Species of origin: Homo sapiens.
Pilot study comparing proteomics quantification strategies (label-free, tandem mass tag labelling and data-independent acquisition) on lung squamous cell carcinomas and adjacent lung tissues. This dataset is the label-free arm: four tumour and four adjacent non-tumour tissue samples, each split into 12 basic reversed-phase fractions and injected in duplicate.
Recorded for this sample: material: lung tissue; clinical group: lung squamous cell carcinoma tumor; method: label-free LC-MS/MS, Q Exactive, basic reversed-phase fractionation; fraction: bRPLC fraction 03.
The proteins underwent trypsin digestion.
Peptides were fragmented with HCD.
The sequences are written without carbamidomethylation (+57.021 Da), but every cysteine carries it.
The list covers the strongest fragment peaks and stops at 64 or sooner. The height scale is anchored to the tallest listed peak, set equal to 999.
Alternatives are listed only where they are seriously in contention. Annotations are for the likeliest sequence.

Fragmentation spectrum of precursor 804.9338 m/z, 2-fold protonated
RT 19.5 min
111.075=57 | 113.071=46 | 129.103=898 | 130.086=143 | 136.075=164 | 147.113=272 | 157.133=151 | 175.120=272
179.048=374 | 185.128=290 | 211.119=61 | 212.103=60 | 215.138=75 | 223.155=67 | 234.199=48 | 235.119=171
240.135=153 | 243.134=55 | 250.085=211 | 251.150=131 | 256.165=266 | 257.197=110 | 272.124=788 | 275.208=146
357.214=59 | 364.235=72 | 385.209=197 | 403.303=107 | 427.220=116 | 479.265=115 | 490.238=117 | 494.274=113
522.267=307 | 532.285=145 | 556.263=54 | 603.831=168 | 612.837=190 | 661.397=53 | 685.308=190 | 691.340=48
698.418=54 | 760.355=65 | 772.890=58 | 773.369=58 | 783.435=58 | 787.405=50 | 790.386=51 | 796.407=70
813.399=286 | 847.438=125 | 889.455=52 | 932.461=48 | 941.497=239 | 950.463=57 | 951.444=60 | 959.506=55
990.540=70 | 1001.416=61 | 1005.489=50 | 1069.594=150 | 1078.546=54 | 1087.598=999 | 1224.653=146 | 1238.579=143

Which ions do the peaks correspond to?
y1-H2O+ = 129.103 | y1-NH3+ = 130.086 | y1+ = 147.113 | y2-H2O+ = 257.197 | b2+ = 272.124 | y2+ = 275.208 | a3+ = 357.214 | internal-LLH = 364.235 | b3+ = 385.209 | y3+ = 403.303 | internal-PSLE = 427.220 | a4+ = 494.274 | b4+ = 522.267 | internal-PSLEE = 556.263 | y10-H2O++ = 603.831 | y10++ = 612.837 | internal-PSLEEE = 685.308 | y8+ = 990.540 | y9-H2O+ = 1069.594 | y9+ = 1087.598 | y10+ = 1224.653

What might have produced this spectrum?
* (carb)-DLLHPSLEEEKKK (confidence 99%)